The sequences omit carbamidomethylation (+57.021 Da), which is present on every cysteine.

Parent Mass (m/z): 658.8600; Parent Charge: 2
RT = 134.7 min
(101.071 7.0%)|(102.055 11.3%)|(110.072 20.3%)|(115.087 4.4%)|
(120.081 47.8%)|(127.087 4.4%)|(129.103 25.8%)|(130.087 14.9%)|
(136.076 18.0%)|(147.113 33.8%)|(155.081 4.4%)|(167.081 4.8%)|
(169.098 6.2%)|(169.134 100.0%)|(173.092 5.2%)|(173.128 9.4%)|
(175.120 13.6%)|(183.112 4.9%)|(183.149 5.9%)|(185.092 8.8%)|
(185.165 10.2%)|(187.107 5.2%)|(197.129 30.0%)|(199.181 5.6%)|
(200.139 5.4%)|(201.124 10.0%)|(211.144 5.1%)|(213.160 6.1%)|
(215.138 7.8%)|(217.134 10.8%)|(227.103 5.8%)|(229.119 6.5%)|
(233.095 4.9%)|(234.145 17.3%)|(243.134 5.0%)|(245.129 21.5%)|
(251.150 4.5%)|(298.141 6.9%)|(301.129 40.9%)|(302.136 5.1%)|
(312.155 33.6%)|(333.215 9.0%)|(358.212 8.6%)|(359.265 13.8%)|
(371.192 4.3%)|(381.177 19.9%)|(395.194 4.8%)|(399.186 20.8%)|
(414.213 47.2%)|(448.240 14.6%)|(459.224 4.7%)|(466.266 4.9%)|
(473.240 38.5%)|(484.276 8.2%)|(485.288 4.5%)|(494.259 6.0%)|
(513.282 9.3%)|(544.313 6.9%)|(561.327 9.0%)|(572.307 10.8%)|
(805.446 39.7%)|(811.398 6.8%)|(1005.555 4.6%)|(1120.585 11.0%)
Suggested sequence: PVDSLPFIDVSK [99%]
Molecular formula: C61H97N13O19
Precursor mass error: +2.3 ppm
Matched intensity: 65%
Cleavages seen: 9 of 11
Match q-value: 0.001
Residues the ladder does not order: P1-V2, P6-F7
Peak labels:
(101.071 7.0%) n/a|(102.055 11.3%) n/a|(110.072 20.3%) n/a|(115.087 4.4%) n/a|
(120.081 47.8%) imm F|(127.087 4.4%) n/a|(129.103 25.8%) y1-H2O|(130.087 14.9%) y1-NH3|
(136.076 18.0%) n/a|(147.113 33.8%) y1|(155.081 4.4%) n/a|(167.081 4.8%) n/a|
(169.098 6.2%) internal VS-H2O|(169.134 100.0%) a2|(173.092 5.2%) n/a|(173.128 9.4%) internal SL-CO|
(175.120 13.6%) n/a|(183.112 4.9%) internal SL-H2O|(183.149 5.9%) internal LP-CO|(185.092 8.8%) n/a|
(185.165 10.2%) n/a|(187.107 5.2%) internal VS|(197.129 30.0%) b2|(199.181 5.6%) n/a|
(200.139 5.4%) n/a|(201.124 10.0%) internal SL|(211.144 5.1%) internal LP|(213.160 6.1%) n/a|
(215.138 7.8%) n/a|(217.134 10.8%) internal PF-CO|(227.103 5.8%) n/a|(229.119 6.5%) internal ID|
(233.095 4.9%) n/a|(234.145 17.3%) y2|(243.134 5.0%) n/a|(245.129 21.5%) internal PF|
(251.150 4.5%) n/a|(298.141 6.9%) n/a|(301.129 40.9%) n/a|(302.136 5.1%) internal VDS|
(312.155 33.6%) b3|(333.215 9.0%) y3|(358.212 8.6%) internal LPF|(359.265 13.8%) n/a|
(371.192 4.3%) a4|(381.177 19.9%) b4-H2O|(395.194 4.8%) n/a|(399.186 20.8%) b4|
(414.213 47.2%) n/a|(448.240 14.6%) y4|(459.224 4.7%) n/a|(466.266 4.9%) n/a|
(473.240 38.5%) internal PFID|(484.276 8.2%) n/a|(485.288 4.5%) n/a|(494.259 6.0%) b5-H2O|
(513.282 9.3%) n/a|(544.313 6.9%) n/a|(561.327 9.0%) y5|(572.307 10.8%) internal PFIDV|
(805.446 39.7%) y7|(811.398 6.8%) n/a|(1005.555 4.6%) y9|(1120.585 11.0%) y10

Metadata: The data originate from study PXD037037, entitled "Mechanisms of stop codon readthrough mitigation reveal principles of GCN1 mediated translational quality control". Species in the dataset: Caenorhabditis elegans and Homo sapiens. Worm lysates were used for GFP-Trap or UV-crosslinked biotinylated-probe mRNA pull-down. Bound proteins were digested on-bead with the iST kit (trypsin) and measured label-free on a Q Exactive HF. The proteins underwent trypsin digestion. Mass spectrometer: Q Exactive HF. Fragmentation method: HCD.